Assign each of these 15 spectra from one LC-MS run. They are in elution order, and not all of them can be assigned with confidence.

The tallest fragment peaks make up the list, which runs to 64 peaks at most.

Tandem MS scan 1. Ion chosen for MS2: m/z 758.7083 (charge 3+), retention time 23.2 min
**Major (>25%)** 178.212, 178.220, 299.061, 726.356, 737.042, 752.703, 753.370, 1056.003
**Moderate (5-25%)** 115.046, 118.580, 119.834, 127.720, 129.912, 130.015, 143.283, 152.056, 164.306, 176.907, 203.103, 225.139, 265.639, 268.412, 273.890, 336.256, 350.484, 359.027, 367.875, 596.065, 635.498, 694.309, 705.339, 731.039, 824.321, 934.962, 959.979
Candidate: none found

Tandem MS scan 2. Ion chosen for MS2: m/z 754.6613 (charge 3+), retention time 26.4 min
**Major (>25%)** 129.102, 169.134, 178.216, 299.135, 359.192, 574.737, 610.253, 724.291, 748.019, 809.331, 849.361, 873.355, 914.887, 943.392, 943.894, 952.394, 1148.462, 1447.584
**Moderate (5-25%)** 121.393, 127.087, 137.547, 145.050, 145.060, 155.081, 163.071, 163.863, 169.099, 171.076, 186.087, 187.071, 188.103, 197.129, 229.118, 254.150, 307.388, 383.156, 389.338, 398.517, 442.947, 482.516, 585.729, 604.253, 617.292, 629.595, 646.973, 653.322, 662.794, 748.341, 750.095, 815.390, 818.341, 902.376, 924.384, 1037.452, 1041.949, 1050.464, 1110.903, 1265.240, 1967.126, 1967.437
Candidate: no peptide assigned

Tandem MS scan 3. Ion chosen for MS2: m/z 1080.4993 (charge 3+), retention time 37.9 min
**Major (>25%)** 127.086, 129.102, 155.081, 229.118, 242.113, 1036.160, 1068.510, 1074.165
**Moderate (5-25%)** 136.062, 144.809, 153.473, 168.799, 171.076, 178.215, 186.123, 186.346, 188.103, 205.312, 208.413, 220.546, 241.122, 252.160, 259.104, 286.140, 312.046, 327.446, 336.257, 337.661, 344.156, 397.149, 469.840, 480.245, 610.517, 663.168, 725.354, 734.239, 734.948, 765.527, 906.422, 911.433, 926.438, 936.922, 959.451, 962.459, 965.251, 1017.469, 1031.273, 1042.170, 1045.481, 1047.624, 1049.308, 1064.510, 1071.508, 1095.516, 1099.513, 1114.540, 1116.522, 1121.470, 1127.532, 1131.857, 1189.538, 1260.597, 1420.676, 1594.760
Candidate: unknown

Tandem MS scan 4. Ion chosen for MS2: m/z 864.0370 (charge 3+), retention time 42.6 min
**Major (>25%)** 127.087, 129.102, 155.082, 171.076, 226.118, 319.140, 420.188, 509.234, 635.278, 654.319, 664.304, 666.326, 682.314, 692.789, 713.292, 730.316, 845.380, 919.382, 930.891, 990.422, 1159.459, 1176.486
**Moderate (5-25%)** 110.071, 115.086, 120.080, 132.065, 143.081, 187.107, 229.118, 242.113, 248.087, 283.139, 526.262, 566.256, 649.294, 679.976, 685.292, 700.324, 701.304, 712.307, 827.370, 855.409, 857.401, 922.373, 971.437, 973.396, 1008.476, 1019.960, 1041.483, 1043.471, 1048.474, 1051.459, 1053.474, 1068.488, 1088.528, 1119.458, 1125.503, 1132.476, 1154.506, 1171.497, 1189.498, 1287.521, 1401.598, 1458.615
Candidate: none found

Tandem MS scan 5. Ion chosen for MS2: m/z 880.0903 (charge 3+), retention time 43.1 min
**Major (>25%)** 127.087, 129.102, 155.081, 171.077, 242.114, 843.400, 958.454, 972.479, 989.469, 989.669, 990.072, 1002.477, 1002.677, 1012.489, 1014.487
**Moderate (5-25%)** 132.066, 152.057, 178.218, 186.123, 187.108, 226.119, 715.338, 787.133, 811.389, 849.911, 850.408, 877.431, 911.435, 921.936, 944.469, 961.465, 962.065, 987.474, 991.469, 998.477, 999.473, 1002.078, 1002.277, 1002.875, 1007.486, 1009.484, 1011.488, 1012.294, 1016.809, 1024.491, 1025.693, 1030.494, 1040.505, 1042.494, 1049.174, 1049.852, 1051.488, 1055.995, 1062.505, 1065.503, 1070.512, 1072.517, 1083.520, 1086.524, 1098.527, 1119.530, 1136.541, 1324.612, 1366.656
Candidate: not identified

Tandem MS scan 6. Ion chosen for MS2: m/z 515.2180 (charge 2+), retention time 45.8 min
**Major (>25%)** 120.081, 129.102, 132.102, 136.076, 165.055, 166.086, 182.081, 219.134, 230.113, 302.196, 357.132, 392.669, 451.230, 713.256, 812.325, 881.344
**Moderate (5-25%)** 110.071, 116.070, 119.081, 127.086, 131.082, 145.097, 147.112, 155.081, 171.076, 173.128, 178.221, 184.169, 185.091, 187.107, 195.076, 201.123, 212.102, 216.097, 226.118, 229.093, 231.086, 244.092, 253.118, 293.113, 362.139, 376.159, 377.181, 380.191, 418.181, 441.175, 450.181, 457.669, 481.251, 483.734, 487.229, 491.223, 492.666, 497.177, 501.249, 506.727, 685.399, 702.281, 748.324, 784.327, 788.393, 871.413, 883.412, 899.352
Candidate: TQFNNNEY
Confidence: favoured, 75%
Lower-ranked matches: something unlisted, outside chance, 25%
Peaks accounted for: [(182.081, "y1"), (230.113, "b2"), (377.181, "b3"), (491.223, "b4"), (293.113, "y2-H2O"), (212.102, "b2-H2O"), (702.281, "b6-NH3"), (376.159, "int. FNN"), (120.081, "immonium F"), (136.076, "immonium Y")]

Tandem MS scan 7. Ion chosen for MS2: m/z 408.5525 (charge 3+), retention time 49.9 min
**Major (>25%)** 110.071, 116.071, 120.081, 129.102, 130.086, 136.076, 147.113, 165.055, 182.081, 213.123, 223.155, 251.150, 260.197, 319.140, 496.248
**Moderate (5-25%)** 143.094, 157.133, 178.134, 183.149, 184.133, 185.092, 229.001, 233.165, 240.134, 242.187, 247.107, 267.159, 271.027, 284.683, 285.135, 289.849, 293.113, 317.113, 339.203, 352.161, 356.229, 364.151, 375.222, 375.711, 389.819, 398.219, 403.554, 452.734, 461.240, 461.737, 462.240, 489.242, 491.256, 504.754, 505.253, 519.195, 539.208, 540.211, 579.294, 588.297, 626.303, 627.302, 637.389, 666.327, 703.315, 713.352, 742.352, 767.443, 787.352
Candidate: no peptide assigned

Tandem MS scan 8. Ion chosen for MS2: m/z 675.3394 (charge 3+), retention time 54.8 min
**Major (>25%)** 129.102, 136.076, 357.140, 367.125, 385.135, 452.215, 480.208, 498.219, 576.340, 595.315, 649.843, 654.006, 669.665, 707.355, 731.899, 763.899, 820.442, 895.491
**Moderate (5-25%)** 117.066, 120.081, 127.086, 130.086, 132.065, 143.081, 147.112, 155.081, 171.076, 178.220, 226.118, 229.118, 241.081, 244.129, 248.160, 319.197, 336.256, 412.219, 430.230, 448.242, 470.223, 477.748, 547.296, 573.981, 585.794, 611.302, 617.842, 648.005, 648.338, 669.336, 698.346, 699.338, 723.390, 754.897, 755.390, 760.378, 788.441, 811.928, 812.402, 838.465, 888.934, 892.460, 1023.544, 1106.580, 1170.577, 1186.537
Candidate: none found

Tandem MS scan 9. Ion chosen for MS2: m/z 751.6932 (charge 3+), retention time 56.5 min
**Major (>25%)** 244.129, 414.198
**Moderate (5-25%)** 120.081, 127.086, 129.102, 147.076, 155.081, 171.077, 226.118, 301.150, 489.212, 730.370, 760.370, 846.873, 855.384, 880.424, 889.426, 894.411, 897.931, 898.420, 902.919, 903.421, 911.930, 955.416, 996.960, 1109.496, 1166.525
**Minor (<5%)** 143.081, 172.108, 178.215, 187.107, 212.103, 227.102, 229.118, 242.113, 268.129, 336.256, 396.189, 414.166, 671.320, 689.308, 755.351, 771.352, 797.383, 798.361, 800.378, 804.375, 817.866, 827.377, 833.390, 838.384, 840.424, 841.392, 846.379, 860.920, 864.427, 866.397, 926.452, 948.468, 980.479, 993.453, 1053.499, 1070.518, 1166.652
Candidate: no peptide assigned

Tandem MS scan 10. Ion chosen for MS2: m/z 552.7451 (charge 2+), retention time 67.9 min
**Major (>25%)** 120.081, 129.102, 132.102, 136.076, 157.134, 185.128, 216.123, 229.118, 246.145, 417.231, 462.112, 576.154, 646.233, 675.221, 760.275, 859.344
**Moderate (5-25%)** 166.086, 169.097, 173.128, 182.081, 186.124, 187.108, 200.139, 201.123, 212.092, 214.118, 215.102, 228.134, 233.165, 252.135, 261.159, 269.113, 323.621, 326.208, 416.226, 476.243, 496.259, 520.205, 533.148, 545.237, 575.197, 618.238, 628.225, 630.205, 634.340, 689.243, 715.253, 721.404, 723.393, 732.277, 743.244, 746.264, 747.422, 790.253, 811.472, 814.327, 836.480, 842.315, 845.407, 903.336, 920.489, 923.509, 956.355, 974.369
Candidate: unknown

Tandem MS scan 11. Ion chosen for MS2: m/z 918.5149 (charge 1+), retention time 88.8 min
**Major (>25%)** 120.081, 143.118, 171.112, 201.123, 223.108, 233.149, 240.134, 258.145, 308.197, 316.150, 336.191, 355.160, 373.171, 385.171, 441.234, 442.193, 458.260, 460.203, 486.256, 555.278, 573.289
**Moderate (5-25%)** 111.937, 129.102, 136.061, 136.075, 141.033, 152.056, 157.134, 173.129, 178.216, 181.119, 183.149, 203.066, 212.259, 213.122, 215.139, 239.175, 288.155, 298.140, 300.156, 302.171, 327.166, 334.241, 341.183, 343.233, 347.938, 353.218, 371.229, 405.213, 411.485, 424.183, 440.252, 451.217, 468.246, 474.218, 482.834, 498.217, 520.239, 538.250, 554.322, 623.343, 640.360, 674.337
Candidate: GLSDISITL
Confidence: probable, 95%
Peaks accounted for: [(233.149, "y2"), (171.112, "b2"), (258.145, "b3"), (373.171, "b4"), (486.256, "b5"), (573.289, "b6"), (215.139, "y2-H2O"), (355.160, "b4-H2O"), (468.246, "b5-H2O"), (555.278, "b6-H2O"), (143.118, "a2"), (458.260, "a5"), (298.140, "int. LSD-H2O"), (302.171, "int. SIT"), (316.150, "int. LSD")]

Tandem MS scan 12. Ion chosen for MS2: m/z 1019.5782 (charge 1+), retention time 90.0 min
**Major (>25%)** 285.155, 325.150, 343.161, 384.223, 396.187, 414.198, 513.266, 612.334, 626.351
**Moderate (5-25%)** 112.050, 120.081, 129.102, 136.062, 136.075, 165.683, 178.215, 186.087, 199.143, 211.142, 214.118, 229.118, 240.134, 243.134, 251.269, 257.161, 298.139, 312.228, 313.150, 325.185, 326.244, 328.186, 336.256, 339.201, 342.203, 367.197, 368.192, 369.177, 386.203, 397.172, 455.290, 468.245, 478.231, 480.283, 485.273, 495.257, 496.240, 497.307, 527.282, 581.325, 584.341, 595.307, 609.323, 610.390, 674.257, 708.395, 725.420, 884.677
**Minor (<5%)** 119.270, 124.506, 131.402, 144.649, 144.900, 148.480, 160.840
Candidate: EVNAVVLLY
Confidence: probable, 95%
Peaks accounted for: [(229.118, "b2"), (343.161, "b3"), (414.198, "b4"), (513.266, "b5"), (612.334, "b6"), (725.420, "b7"), (396.187, "b4-H2O"), (397.172, "b4-NH3"), (495.257, "b5-H2O"), (496.240, "b5-NH3"), (595.307, "b6-NH3"), (708.395, "b7-NH3"), (386.203, "a4"), (485.273, "a5"), (584.341, "a6"), (186.087, "int. NA"), (199.143, "int. VV"), (214.118, "int. VN"), (285.155, "int. VNA"), (312.228, "int. VVL"), (326.244, "int. VLL"), (384.223, "int. VNAV"), (136.075, "immonium Y")]

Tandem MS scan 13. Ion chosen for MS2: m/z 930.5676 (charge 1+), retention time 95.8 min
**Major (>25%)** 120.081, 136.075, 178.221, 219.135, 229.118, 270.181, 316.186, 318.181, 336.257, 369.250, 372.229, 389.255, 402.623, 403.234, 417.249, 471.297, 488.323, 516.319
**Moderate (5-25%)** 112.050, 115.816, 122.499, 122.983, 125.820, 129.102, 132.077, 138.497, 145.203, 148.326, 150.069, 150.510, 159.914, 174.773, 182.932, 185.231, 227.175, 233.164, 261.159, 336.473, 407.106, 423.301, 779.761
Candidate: FLGVVVPTV
Confidence: probable, 95%
Peaks accounted for: [(219.135, "y2"), (316.186, "y3"), (261.159, "b2"), (318.181, "b3"), (417.249, "b4"), (516.319, "b5"), (233.164, "a2"), (389.255, "a4"), (488.323, "a5"), (270.181, "int. LGV"), (369.250, "int. LGVV"), (120.081, "immonium F")]

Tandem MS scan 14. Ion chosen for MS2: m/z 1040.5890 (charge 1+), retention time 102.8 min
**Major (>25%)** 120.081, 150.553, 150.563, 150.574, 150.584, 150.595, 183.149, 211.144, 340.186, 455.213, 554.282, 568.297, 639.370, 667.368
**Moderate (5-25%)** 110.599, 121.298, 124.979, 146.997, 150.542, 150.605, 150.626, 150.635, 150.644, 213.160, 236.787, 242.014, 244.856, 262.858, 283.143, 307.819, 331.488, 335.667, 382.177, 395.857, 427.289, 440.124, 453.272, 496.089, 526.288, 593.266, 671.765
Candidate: PIEDLVLEL
Confidence: probable, 85%
Lower-ranked matches: something unlisted, outside chance, 15%
Peaks accounted for: [(211.144, "b2"), (340.186, "b3"), (455.213, "b4"), (568.297, "b5"), (667.368, "b6"), (183.149, "a2"), (639.370, "a6")]

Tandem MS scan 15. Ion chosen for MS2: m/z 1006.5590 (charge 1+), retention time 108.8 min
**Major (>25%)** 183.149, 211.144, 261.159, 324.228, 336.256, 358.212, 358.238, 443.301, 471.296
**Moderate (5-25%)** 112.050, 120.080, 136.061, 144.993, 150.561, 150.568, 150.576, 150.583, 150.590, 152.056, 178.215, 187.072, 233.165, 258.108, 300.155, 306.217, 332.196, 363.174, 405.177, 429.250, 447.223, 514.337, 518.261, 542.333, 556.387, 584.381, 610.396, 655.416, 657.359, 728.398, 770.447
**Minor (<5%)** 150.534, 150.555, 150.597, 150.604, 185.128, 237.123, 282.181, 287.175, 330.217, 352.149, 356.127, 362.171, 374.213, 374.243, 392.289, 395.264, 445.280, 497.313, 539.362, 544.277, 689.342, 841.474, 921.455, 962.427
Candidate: LPIFIADAF
Confidence: probable, 95%
Peaks accounted for: [(237.123, "y2"), (352.149, "y3"), (211.144, "b2"), (324.228, "b3"), (471.296, "b4"), (584.381, "b5"), (655.416, "b6"), (770.447, "b7"), (841.474, "b8"), (405.177, "y4-H2O"), (518.261, "y5-H2O"), (183.149, "a2"), (443.301, "a4"), (556.387, "a5"), (258.108, "int. ADA"), (300.155, "int. IAD"), (332.196, "int. FIA"), (358.212, "int. PIF"), (374.243, "int. IFI"), (445.280, "int. IFIA"), (447.223, "int. FIAD"), (542.333, "int. PIFIA"), (657.359, "int. PIFIAD"), (120.080, "immonium F")]

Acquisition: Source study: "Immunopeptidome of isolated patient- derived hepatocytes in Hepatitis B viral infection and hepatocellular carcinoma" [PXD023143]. Sampled organism(s): Homo sapiens. The sample: extract: HLA-I bound peptides (immunoprecipitation). No digest: the peptides were measured without adding a protease. The instrument was Orbitrap Fusion Lumos, and the fragmentation method was HCD.